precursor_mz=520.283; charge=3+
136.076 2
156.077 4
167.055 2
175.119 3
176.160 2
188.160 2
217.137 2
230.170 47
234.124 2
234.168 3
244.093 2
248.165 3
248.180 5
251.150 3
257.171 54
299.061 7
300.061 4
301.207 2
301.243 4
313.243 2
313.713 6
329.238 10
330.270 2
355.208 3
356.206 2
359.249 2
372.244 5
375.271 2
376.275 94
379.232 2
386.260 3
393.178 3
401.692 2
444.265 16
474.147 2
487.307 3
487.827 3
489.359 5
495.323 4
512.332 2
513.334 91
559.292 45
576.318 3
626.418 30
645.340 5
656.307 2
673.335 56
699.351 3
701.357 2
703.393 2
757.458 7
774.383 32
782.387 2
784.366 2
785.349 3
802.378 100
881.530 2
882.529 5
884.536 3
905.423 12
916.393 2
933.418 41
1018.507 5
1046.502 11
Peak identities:
  376.275 y1 +K[TMT6plex]
  513.334 y2 +H
  257.171 y2(2+)
  626.418 y3 +L
  313.713 y3(2+)
  757.458 y4 +M
  379.232 y4(2+)
  329.238 b1 +[TMT6plex]-V
  444.265 b2 +D
  559.292 b3 +D
  673.335 b4 +N
  802.378 b5 +E
  933.418 b6 +M
  1046.502 b7 +L
  359.249 y1-NH3
  495.323 y2-H2O
  656.307 b4-NH3
  784.366 b5-H2O
  785.349 b5-NH3
  916.393 b6-NH3
  301.243 a1
  645.340 a4
  774.383 a5
  905.423 a6
  1018.507 a7
  244.093 internal-NE
  251.150 internal-LH
  474.147 internal-DDNE
  230.170 whole tag
Match: [TMT6plex]-VDDNEMLHK[TMT6plex] (99%)
Mods: a TMT 6/10/11-plex tag on the N-terminus and a TMT 6/10/11-plex tag on K9
Elemental formula: C61[13C]8H113N15[15N]2O21S
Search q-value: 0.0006
Protein: Integrator complex assembly factor Brat1 (Brat1, Q9VDE8)
Residues: 214-222
Neutral mass: 1557.827 Da

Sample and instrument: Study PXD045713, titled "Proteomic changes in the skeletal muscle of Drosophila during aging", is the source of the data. Sample from Drosophila melanogaster. The proteins were cleaved with trypsin. Recorded with HCD fragmentation (instrument: Orbitrap Fusion).